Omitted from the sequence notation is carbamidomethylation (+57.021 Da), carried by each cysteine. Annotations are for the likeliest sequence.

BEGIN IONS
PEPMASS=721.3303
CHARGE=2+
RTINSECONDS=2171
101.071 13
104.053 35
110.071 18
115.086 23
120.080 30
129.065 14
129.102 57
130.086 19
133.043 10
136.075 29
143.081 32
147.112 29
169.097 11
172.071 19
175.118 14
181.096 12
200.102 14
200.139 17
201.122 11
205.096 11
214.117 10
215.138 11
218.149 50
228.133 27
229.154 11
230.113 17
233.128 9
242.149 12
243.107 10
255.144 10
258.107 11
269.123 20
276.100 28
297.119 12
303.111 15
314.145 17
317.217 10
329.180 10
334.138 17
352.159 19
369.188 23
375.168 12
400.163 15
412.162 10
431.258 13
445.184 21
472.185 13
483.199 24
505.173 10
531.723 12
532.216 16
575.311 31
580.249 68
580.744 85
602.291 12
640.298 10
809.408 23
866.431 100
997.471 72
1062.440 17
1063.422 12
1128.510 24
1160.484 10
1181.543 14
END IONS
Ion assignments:
ion	m/z
internal AG-CO	101.071
Imm-M	104.053
a2	115.086
Imm-F	120.080
internal AG	129.065
y1-H2O	129.102
y1-NH3	130.086
b2	143.081
y1	147.112
internal GN	172.071
b3	200.102
y2-H2O	200.139
y2-NH3	201.122
internal FG	205.096
internal NV	214.117
y2	218.149
internal AGN	243.107
internal MGS	276.100
b4-NH3	297.119
internal GNM	303.111
b4	314.145
y3	317.217
y4	431.258
b5	445.184
y6	575.311
y8	809.408
y9	866.431
y10	997.471
y11	1128.510
Call: AAGNMMGSFGSNVAK 0.99
Elemental formula: C59H96N18O20S2; Explained intensity: 55%; Cleavages seen: 11 of 14; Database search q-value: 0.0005

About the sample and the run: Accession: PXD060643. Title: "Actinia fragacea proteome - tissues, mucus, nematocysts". Species of origin: Actinia fragacea. The sample: extract: SDT buffer protein extract, trypsin digest. Digestion was done with trypsin. MS instrument: Q Exactive HF.